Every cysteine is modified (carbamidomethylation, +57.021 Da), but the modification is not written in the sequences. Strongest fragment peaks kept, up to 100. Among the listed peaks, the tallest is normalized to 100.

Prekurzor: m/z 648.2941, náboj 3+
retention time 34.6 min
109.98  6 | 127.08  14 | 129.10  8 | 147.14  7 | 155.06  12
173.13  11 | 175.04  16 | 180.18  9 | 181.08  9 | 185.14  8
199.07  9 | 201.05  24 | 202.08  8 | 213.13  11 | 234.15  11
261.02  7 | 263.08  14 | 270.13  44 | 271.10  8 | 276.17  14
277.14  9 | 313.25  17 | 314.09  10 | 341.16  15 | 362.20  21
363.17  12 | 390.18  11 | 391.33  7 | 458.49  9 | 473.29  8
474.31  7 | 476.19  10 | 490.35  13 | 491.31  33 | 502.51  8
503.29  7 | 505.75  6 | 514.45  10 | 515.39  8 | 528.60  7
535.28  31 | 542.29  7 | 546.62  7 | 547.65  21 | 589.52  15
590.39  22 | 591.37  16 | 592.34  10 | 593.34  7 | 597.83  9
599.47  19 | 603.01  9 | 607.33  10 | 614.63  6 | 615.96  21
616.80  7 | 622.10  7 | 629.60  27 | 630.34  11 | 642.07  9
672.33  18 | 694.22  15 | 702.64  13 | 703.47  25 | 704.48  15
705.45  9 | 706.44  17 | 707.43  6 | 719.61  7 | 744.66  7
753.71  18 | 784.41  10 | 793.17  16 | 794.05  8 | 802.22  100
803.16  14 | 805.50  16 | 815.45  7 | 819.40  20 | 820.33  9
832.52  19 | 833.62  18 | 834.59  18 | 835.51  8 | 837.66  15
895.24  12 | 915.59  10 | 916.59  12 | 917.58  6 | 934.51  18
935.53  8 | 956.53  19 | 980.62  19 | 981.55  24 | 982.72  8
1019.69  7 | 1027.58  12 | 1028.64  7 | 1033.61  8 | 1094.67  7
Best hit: GPDAPTFTEAHFHTGSDR
Posterior probability: 0.99
Other possibilities: none found
PTMs: none
Theoretical neutral mass: 1941.8606 Da
Precursor mass error: -0.0 ppm
Cleavages seen: 10 of 17
Organism: Toxoplasma gondii
Residues whose order the peaks leave open: G1-P2, T6-E9, T14-D17
Ions assigned:
* 109.98 = imm(H)
* 127.08 = a2
* 155.06 = b2
* 175.04 = y1
* 270.13 = b3
* 341.16 = b4
* 514.45 = y9^2
* 535.28 = y5
* 629.60 = y11^2 or y17^3
* 672.33 = y6
* 753.71 = y13^2
* 802.22 = y14^2
* 819.40 = y7
* 820.33 = y7+i
* 837.66 = y15^2
* 895.24 = y16^2
* 956.53 = y8
* 1027.58 = y9
* 1028.64 = y9+i

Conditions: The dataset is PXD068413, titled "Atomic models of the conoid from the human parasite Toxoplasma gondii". Organism of origin: Toxoplasma gondii. The proteins had been digested by trypsin. The instrument in this experiment was Orbitrap Eclipse. Expect fragment mass errors of up to 0.5 m/z.